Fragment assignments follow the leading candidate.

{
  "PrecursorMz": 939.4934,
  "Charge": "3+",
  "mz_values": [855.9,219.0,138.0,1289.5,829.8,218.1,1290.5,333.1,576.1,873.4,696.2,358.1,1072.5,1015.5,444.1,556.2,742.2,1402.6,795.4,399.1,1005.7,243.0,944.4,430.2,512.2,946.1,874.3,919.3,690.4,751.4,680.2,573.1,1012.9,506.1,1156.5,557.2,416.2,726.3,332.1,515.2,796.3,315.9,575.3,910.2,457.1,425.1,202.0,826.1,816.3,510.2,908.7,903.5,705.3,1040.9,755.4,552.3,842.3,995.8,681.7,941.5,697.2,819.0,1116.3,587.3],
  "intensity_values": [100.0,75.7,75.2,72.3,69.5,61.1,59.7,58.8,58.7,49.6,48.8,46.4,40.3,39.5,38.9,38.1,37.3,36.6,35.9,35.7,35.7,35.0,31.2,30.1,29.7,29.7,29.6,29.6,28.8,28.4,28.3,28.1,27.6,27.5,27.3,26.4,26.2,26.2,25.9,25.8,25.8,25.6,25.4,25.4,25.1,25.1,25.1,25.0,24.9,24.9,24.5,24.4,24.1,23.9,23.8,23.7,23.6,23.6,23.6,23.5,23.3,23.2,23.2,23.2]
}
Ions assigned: {"218.1": "y2", "333.1": "y3", "575.3": "y5", "816.3": "y7", "873.4": "y8", "944.4": "y9", "1289.5": "y12", "1402.6": "y13", "751.4": "y14++", "219.0": "b2", "332.1": "b3", "576.1": "b5", "755.4": "b15-H2O++", "874.3": "y8 iso1", "1290.5": "y12 iso1"}
Rank 1: AM[Oxidation]LEDIAVLTGGQVITEDAGLKLEN[Deamidated]AK
Posterior probability: 90%
Also possible: none in contention
Modified residues: oxidation on M2 and deamidation on N25 | Monoisotopic mass: 2815.4525 Da | Error: +2.1 ppm | Bonds covered: 12 of 26 | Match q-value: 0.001 | Protein: Chaperonin GroEL 2 (groEL2, Q10WQ4) | Residues: 286-312

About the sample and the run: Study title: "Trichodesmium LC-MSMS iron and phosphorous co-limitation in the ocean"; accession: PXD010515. organism=Trichodesmium erythraeum IMS101. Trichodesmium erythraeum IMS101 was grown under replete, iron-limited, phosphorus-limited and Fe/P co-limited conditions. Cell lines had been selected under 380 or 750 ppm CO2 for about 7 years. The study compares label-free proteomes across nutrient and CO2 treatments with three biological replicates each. Conditions of this sample: strain: IMS101. Protease: trypsin. These spectra were measured on Orbitrap Fusion. The fragment scans are low resolution (about ±0.5 m/z).